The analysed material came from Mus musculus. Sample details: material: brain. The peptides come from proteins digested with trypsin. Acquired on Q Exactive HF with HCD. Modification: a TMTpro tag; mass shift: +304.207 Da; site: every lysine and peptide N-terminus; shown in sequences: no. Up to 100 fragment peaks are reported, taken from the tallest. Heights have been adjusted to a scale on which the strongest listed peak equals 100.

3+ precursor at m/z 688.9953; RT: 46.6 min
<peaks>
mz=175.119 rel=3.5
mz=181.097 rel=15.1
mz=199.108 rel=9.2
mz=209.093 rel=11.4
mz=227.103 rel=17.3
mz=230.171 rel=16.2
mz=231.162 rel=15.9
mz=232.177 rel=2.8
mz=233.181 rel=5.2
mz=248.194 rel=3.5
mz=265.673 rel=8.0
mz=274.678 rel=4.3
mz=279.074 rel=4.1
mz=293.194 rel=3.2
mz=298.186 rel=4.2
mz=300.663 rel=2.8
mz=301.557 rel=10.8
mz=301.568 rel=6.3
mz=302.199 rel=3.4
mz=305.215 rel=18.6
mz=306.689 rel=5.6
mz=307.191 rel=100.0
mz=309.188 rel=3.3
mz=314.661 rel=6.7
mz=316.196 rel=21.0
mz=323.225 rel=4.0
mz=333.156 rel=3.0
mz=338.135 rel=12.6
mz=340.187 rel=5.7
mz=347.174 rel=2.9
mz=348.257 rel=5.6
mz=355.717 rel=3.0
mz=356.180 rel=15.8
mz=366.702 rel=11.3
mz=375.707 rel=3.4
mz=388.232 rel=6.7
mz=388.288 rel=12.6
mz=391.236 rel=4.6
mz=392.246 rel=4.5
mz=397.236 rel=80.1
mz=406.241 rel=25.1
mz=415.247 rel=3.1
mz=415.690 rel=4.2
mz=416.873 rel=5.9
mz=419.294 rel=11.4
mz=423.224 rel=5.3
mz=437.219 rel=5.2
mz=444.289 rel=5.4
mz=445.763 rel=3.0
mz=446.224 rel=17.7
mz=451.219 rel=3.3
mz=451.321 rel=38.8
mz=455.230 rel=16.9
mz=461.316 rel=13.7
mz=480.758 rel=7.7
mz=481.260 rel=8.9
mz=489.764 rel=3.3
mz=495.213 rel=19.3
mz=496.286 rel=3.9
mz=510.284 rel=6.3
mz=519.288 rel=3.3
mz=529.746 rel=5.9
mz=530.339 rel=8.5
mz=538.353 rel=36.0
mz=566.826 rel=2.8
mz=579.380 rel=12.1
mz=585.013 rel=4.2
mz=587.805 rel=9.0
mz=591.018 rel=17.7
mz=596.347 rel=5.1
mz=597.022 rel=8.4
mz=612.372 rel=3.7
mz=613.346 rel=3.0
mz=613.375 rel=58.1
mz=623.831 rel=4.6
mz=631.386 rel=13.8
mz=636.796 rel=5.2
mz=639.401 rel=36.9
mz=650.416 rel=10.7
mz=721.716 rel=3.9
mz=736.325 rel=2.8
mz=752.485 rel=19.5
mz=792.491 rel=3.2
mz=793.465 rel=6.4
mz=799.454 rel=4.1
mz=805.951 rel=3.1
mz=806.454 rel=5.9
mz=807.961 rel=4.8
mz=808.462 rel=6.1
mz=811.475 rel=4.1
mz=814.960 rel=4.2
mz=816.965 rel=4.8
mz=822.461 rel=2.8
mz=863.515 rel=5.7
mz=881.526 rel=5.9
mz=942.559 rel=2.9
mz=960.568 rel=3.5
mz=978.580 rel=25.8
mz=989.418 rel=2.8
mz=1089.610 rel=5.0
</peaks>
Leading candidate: RS(ph)T(ph)PT(ph)PELTSK
How sure: 90%
Modified residues: phosphorylation on S2, phosphorylation on T3 and phosphorylation on T5 | Calculated monoisotopic mass: 2063.9592 Da | Matched intensity: 27% | Bond coverage: 8 of 10 | Protein match: SH3-containing GRB2-like protein 3-interacting protein 1 (Sgip1, Q8VD37)
Fragment annotation:
  231.162 b1++
  265.673 b2-H3PO4++
  305.215 intact tag
  314.661 b2++
  340.187 internal-PEL
  356.180 b3-H3PO4++
  451.321 y1+
  461.316 b1+
  495.213 b5-H3PO4++
  530.339 b2-H3PO4+
  538.353 y2+
  639.401 y3+
  752.485 y4+
  863.515 y5-H2O+
  881.526 y5+
  960.568 y6-H2O+
  978.580 y6+
  989.418 b5-H3PO4+